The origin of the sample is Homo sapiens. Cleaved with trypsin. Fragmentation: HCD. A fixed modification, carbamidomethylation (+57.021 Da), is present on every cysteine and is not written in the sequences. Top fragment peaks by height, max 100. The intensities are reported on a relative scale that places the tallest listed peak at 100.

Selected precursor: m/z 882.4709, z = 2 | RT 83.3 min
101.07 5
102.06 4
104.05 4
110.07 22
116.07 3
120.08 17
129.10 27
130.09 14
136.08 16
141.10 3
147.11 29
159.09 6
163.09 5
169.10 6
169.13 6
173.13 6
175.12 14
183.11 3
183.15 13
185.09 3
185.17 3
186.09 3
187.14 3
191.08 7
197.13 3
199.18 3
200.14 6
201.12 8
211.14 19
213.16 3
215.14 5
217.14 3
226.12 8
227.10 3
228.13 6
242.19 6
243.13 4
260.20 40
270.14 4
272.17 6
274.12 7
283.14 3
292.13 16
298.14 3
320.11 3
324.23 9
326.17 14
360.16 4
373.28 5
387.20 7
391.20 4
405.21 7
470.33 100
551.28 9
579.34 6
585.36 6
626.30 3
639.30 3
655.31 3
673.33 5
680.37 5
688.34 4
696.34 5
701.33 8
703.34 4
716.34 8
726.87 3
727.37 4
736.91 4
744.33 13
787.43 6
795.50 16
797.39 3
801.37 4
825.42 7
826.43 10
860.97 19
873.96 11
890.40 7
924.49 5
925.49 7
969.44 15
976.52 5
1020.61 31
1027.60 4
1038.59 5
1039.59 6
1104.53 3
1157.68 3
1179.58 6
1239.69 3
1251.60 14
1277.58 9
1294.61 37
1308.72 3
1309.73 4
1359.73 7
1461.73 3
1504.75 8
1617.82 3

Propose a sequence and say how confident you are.
#1 (+43.01)-FTISDHPQPIDPLLK 99%

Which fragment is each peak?
y1 (147.11), y2 (260.20), y3 (373.28), y4 (470.33), y5 (585.36), y7 (795.50), y9 (1020.61), y10 (1157.68), y10²⁺ (579.34), y12 (1359.73), y12²⁺ (680.37), y13²⁺ (736.91), b1 (191.08), b2 (292.13), b3 (405.21), b6 (744.33), b8 (969.44), b10 (1179.58), b11 (1294.61), b12²⁺ (696.34), b13 (1504.75), b14 (1617.82), y1-H2O (129.10), y1-NH3 (130.09), y2-H2O (242.19), b2-H2O (274.12), b3-H2O (387.20), b11-NH3 (1277.58), b11-NH3²⁺ (639.30), a1 (163.09), a6 (716.34), prec-NH3²⁺ (873.96), int. IS-CO (173.13), int. IS-H2O (183.11), int. PI-CO (183.15), int. TI-CO (187.14), int. TI-H2O (197.13), int. IS (201.12), int. PI (211.14), int. TI (215.14), int. PQ (226.12), int. PLL (324.23), int. PID (326.17), int. PQPID (551.28), immonium Q (101.07), immonium H (110.07), immonium F (120.08)

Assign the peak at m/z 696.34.
The ion b12²⁺ gives the peak at m/z 696.34; it corresponds to the first 12 residues (FTISDHPQPIDP), charge 2+.

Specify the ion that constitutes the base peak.
m/z 470.33, ion y4, the last 4 residues (PLLK), charge 1+.